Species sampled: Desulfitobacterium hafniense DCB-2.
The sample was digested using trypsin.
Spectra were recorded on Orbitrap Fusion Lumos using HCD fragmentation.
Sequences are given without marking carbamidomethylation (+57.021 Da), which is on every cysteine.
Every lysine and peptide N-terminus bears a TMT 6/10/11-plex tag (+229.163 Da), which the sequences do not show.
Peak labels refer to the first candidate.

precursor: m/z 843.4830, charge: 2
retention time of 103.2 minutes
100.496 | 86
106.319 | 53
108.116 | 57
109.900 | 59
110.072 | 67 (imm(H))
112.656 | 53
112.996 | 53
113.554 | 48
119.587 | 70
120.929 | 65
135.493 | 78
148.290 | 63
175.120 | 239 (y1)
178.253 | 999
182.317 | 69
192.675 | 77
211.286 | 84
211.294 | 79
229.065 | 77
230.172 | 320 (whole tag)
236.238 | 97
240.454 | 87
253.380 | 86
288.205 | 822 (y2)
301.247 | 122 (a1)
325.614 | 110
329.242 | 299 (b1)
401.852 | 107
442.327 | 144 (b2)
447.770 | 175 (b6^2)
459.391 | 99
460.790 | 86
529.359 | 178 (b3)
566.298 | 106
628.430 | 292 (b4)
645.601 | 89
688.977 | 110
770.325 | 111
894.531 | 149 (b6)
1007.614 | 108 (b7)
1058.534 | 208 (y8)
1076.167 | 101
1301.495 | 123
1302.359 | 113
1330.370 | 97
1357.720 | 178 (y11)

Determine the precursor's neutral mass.
1684.951 Da, calculated as (m/z − 1.00728) × 2.

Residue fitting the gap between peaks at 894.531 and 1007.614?
With a residue mass of 113.084, leucine or isoleucine (L/I) matches the gap of 113.083.

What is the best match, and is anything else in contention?
* VLSVHEIFEDIR [99%]

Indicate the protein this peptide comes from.
Probable nitronate monooxygenase (Dhaf_3815, B8FRS1), residues 297 to 308.